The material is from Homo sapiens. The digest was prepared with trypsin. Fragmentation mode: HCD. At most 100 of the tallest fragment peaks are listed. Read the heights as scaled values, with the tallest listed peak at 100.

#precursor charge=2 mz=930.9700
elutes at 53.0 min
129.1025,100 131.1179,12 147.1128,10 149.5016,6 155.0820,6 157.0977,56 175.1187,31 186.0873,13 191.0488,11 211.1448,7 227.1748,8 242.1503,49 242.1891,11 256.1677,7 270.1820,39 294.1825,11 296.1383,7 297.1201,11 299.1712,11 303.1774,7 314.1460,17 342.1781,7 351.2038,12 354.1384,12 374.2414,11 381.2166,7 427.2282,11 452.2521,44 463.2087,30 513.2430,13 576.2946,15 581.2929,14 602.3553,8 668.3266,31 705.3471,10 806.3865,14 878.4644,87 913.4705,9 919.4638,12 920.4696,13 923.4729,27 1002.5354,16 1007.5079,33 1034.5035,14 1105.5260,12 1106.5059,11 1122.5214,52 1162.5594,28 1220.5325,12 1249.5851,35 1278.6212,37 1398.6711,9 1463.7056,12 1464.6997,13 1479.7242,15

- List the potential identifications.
  (carb)-IIQGQGVDEPLSETGFK [high]

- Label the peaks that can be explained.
  a1 (129.10), y1 (147.11), b1 (157.10), int(QG) (186.09), int(PL) (211.14), int(IQ) (242.15), a2 (242.19), b2 (270.18), y2 (294.18), int(IQG) (299.17), int(QGQ) (314.15), int(GQGV) (342.18), y3 (351.20), b3-NH3 (381.22), int(IQGQ) (427.23), y4 (452.25), y5 (581.29), y6 (668.33), y8 (878.46), y9 (1007.51), y12 (1278.62), y14 (1463.71), y14 M+1 (1464.70)

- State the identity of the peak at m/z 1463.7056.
  Ion y14 is the peak at m/z 1463.7056: the last 14 residues (GQGVDEPLSETGFK), charge 1+.

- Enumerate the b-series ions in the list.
  b1 and b2.

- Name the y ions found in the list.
  y1, y2, y3, y4, y5, y6, y8, y9, y12 and y14.

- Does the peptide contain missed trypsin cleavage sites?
  No missed cleavages.